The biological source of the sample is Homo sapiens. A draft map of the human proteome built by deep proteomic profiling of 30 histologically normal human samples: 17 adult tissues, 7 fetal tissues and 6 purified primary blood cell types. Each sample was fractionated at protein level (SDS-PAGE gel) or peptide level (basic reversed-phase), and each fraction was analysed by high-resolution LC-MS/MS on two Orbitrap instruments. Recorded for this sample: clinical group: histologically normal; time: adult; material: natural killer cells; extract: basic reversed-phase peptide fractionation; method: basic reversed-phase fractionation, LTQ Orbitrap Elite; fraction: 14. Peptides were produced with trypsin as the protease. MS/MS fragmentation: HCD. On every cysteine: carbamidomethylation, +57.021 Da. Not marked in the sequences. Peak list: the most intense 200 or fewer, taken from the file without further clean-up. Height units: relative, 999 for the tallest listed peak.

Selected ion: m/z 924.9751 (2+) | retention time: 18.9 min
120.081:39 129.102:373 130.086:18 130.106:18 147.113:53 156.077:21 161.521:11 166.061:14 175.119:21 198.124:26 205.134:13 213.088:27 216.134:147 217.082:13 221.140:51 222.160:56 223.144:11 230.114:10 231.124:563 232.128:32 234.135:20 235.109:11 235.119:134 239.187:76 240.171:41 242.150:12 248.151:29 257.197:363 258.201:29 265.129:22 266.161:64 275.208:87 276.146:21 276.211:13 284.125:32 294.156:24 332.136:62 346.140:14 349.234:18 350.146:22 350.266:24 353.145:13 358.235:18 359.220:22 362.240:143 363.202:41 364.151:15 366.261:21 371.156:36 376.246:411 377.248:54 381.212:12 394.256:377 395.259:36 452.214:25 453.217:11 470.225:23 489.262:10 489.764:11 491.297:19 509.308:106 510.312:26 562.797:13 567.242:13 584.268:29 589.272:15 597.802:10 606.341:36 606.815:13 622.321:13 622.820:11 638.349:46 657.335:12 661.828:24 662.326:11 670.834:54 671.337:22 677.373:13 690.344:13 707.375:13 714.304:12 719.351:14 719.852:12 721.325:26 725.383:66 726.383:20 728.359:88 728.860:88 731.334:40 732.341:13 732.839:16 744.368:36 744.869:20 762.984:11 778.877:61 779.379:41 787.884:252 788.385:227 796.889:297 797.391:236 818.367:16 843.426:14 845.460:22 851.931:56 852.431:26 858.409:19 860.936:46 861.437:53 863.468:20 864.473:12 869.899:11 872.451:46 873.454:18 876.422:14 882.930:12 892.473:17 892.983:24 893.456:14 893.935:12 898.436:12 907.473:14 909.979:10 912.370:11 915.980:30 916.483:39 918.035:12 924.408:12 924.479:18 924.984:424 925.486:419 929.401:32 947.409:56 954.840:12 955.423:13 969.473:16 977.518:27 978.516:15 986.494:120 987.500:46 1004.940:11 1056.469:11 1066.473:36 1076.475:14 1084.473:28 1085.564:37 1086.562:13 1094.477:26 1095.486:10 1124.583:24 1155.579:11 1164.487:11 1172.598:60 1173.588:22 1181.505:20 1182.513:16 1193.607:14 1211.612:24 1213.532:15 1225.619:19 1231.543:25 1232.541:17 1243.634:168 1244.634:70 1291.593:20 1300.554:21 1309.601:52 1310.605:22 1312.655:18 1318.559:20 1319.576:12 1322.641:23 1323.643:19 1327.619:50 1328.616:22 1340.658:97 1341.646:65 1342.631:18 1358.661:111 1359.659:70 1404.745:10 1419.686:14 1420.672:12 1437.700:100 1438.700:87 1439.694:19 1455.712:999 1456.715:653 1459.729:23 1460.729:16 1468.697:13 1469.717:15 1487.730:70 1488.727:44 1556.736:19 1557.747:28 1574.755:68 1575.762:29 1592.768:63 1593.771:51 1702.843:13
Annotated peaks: 147.113 = y1 +K, 275.208 = y2 +K, 362.240 = y3 +S, 509.308 = y4 +F, 638.349 = y5 +E, 725.383 = y6 +S, 872.451 = y7 +F, 986.494 = y8 +N, 1085.564 = y9 +V, 1172.598 = y10 +S, 1243.634 = y11 +A, 622.321 = y11^2, 1358.661 = y12 +D, 1455.712 = y13 +P, 728.359 = y13^2, 1592.768 = y14 +H, 796.889 = y14^2, 860.936 = y15^2 +K, 257.197 = b2 +KK, 394.256 = b3 +H, 606.341 = b5 +PD, 677.373 = b6 +A, 863.468 = b8 +SV, 977.518 = b9 +N, 489.262 = b9^2, 1124.583 = b10 +F, 562.797 = b10^2, 1211.612 = b11 +S, 1340.658 = b12 +E, 670.834 = b12^2, 1487.730 = b13 +F, 744.368 = b13^2, 1574.755 = b14 +S, 787.884 = b14^2, 1702.843 = b15 +K, 851.931 = b15^2, 129.102 = y1-18, 130.086 = y1-17, 491.297 = y4-18, 707.375 = y6-18, 969.473 = y8-17, 1225.619 = y11-18, 1437.700 = y13-18, 719.351 = y13-18^2, 239.187 = b2-18, 240.171 = b2-17, 376.246 = b3-18, 845.460 = b8-18, 1193.607 = b11-18, 597.802 = b11-17^2, 1322.641 = b12-18, 661.828 = b12-18^2, 1469.717 = b13-18, 1556.736 = b14-18, 1557.747 = b14-17, 778.877 = b14-18^2, 843.426 = b15-17^2, 366.261 = a3, 1459.729 = a13, 915.980 = prec-18^2, 924.984 = prec^2, 198.124 = internal SK-18, 213.088 = internal PD, 216.134 = internal SK, 217.082 = internal SE, 235.109 = internal FS, 235.119 = internal HP, 266.161 = internal KH, 284.125 = internal PDA, 346.140 = internal FSE-18, 350.146 = internal HPD, 363.202 = internal FSK, 364.151 = internal FSE, 371.156 = internal PDAS, 470.225 = internal PDASV, 584.268 = internal PDASVN, 120.081 = imm(F), 130.106 = y1-18 13C, 258.201 = b2 13C, 276.211 = y2 13C, 377.248 = b3-18 13C, 395.259 = b3 13C, 489.764 = b9^2 13C, 510.312 = y4 13C, 622.820 = y11^2 13C, 662.326 = b12-18^2 13C, 671.337 = b12^2 13C, 719.852 = y13-18^2 13C, 726.383 = y6 13C, 728.860 = y13^2 13C, 744.869 = b13^2 13C, 779.379 = b14-18^2 13C, 788.385 = b14^2 13C, 797.391 = y14^2 13C, 852.431 = b15^2 13C, 861.437 = y15^2 13C, 864.473 = b8 13C, 873.454 = y7 13C, 916.483 = prec-18^2 13C, 925.486 = prec^2 13C, 978.516 = b9 13C, 987.500 = y8 13C, 1086.562 = y9 13C, 1244.634 = y11 13C, 1323.643 = b12-18 13C, 1359.659 = y12 13C, 1438.700 = y13-18 13C, 1439.694 = y13-18 13C2, 1456.715 = y13 13C, 1460.729 = a13 13C, 1488.727 = b13 13C, 1575.762 = b14 13C, 1593.771 = y14 13C
Top candidate: KKHPDASVNFSEFSKK
Probability: 90%
Mods: none | Theoretical neutral mass: 1847.9530 Da | Error: -9.4 ppm | Backbone bonds with an ion: 15 of 15 | Protein match: High mobility group protein B1 (HMGB1, P09429) | Residues: 29-44 | Stretches of unproven order: none